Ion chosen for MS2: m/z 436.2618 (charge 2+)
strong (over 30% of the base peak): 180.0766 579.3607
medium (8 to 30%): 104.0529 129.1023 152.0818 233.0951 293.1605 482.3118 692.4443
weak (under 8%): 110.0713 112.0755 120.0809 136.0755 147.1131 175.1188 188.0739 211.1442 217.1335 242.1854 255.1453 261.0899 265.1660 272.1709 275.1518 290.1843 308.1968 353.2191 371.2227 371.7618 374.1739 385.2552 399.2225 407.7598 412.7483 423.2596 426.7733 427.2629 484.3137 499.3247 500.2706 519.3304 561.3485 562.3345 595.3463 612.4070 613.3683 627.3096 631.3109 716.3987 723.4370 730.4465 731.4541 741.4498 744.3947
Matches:
#1 [+42.0106]-HLPPLPR [85%]
Elemental formula: C41H66N12O9 | Precursor error: +1.7 ppm | Intensity explained: 70% | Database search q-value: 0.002
Assigned peaks: Imm-H at 110.0713 | a1 at 152.0818 | y1 at 175.1188 | b1 at 180.0766 | int LP at 211.1442 | y2-NH3 at 255.1453 | a2 at 265.1660 | y2 at 272.1709 | b2-H2O at 275.1518 | y5²⁺ at 290.1843 | b2 at 293.1605 | int LPP at 308.1968 | y3 at 385.2552 | y4 at 482.3118 | y5-NH3 at 562.3345 | y5 at 579.3607 | y6 at 692.4443

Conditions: The sample: run type: standard; material: synthetic tryptic peptide pool. Instrument: Orbitrap Fusion ETD, HCD. Source: synthetic peptides.